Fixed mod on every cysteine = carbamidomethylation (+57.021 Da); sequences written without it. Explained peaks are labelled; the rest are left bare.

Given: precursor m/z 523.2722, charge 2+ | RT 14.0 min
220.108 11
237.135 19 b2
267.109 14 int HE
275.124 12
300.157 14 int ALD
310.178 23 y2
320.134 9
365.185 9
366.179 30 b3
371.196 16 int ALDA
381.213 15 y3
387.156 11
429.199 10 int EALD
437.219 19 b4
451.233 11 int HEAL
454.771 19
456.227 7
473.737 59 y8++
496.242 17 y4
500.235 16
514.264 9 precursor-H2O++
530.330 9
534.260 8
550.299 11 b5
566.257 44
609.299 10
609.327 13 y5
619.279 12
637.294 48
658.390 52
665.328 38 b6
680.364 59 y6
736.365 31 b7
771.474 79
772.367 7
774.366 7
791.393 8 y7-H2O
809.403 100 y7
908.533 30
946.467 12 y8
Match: VHEALDAYK [0.99]
Mods: none; Elemental formula: C47H72N12O15; Monoisotopic mass: 1044.5240 Da; Precursor error: +5.6 ppm; Matched intensity: 57%; Observed mass: 1044.530 Da

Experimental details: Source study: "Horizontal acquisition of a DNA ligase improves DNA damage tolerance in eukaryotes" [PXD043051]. The sample was prepared from Adineta vaga. Experimental condition: material: whole animal soluble protein extract. Proteins were proteolysed with trypsin. Instrument used: timsTOF Pro.